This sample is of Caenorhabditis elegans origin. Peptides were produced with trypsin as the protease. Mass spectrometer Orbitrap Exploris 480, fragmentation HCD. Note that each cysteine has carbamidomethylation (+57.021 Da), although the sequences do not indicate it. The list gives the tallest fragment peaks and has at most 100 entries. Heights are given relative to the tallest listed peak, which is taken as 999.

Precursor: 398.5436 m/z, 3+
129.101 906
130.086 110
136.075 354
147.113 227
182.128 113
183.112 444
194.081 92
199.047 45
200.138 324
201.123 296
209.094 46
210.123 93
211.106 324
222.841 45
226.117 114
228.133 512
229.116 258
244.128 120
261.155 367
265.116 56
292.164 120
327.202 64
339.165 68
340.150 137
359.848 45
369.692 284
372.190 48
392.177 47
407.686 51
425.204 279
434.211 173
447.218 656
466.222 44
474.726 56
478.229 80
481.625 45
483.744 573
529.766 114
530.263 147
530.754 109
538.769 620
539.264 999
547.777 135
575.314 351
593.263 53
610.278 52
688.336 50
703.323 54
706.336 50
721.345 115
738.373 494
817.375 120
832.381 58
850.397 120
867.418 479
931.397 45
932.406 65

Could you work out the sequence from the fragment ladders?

Precursor neutral mass is 1192.609 Da (m/z 398.5436, charge state 3+).

Reading from the C-terminal end, the y series starts at water plus a proton (19.018):
y1 147.113: +128.095 = K
y2 261.155: +114.042 = N
y? 447.218: +186.063 = a gap that fits W, or A + D, or E + G (order open)
y? 575.314: +128.096 = K
y? 738.373: +163.059 = Y
y? 867.418: +129.045 = E
Delta (MH+ - last y): 326.20 = residues not identified by this step

Stepping through the b ions from the N-terminus, beginning from a proton (1.007):
b2 228.133: +227.126 = a gap that fits A + R, or L/I + N, or Q + V (order open)
b3 327.202: +99.069 = V

These singly charged ions give only part of the sequence: (227.126 Da)VEYK(186.063 Da)NK.

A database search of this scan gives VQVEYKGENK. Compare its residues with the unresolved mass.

VQ weighs 227.127, for the gap of 227.126.
GE weighs 186.064, for the gap of 186.063.
Calculated mass 1192.609 Da; observed 1192.609 Da.

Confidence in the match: 0.99
Explained peaks: {"147.113": "y1 +K", "261.155": "y2 +N", "447.218": "y4 +GE", "575.314": "y5 +K", "738.373": "y6 +Y", "369.692": "y6++", "867.418": "y7 +E", "434.211": "y7++", "483.744": "y8++ +V", "547.777": "y9++ +Q", "228.133": "b2 +VQ", "327.202": "b3 +V", "129.101": "y1-H2O", "130.086": "y1-NH3", "244.128": "y2-NH3", "372.190": "y3-H2O", "721.345": "y6-NH3", "850.397": "y7-NH3", "425.204": "y7-H2O++", "538.769": "y9-H2O++", "539.264": "y9-NH3++", "210.123": "b2-H2O", "211.106": "b2-NH3", "200.138": "a2", "201.123": "int. VE-CO", "229.116": "int. VE", "292.164": "int. YK", "478.229": "int. EYKG", "136.075": "immonium Y"}